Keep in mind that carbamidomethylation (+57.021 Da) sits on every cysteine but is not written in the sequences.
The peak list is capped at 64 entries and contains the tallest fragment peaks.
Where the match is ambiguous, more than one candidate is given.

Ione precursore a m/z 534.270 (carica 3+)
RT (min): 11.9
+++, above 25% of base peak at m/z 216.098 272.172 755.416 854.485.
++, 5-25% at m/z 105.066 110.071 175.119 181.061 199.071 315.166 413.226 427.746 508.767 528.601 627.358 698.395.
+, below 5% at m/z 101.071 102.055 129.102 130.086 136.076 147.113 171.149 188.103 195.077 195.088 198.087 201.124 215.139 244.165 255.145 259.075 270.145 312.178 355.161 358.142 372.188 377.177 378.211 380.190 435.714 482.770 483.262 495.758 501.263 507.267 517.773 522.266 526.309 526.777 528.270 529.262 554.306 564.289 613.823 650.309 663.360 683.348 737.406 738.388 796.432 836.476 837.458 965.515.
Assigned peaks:
a1: 101.071
imm E: 102.055
imm H: 110.071
y1-H2O: 129.102
y1-NH3: 130.086
y1: 147.113
b2-NH3: 259.075
b3-NH3: 358.142
y9 2+: 495.758
prec-H2O 3+: 528.270
prec-NH3 3+: 528.601
y5: 554.306
y10 2+: 564.289
y11 2+: 613.823
b6-H2O: 650.309
y12 2+: 663.360
y6: 683.348
y7: 796.432
Peptide: QM[+15.9949]VVHGHIEVNGHK
Confidence in the match: fairly high
Mods: oxidation on M2 | Precursor neutral mass: 1599.788 Da | Order not shown by the fragments: Q1-M2, G6-H7, V10-H13

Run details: Proteolysis: trypsin. Spectra were acquired by HCD fragmentation; the instrument was Orbitrap Exploris 480.